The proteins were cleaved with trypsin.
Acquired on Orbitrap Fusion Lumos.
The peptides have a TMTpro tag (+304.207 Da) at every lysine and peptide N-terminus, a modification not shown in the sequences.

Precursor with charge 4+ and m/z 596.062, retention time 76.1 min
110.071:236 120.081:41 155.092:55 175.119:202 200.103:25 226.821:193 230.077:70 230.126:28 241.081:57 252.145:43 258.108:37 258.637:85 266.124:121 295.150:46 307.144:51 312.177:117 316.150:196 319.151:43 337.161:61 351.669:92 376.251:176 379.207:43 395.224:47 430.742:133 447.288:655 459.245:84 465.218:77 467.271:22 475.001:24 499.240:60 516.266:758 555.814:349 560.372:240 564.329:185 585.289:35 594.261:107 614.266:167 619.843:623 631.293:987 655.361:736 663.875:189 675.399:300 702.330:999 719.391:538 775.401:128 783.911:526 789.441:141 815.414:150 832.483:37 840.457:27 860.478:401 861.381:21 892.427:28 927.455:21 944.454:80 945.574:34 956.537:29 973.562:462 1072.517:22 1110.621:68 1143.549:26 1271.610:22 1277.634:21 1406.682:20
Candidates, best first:
1. AAIDNAIHQAQELAN(deam)GFHR: secure, 99%
Modifications: deamidation on N15 | Elemental formula: C97[13C]7H162N30[15N]2O32 | Calculated monoisotopic mass: 2380.2208 Da | Share of listed intensity explained: 89% | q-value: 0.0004 | Observed mass: 2380.219 Da
Annotated peaks:
110.071 → immonium H
120.081 → immonium F
175.119 → y1
200.103 → int. QA
230.077 → int. DN
230.126 → y3(2+)
258.108 → int. QE
258.637 → y4(2+)
266.124 → int. HQ
295.150 → y2-NH3
312.177 → y2
316.150 → y5(2+)
337.161 → int. HQA
351.669 → y6(2+)
376.251 → b1
379.207 → int. IHQ
447.288 → b2
459.245 → y3
465.218 → int. HQAQ
499.240 → y4-NH3
516.266 → y4
555.814 → b8(2+)
560.372 → b3
614.266 → y5-NH3
619.843 → b9(2+)
631.293 → y5
655.361 → b10(2+)
675.399 → b4
702.330 → y6
719.391 → b11(2+)
775.401 → b12-NH3(2+)
783.911 → b12(2+)
789.441 → b5
815.414 → y7
832.483 → a6
840.457 → b13(2+)
860.478 → b6
944.454 → y8
956.537 → b7-NH3
973.562 → b7
1072.517 → y9
1110.621 → b8
1143.549 → y10
1271.610 → y11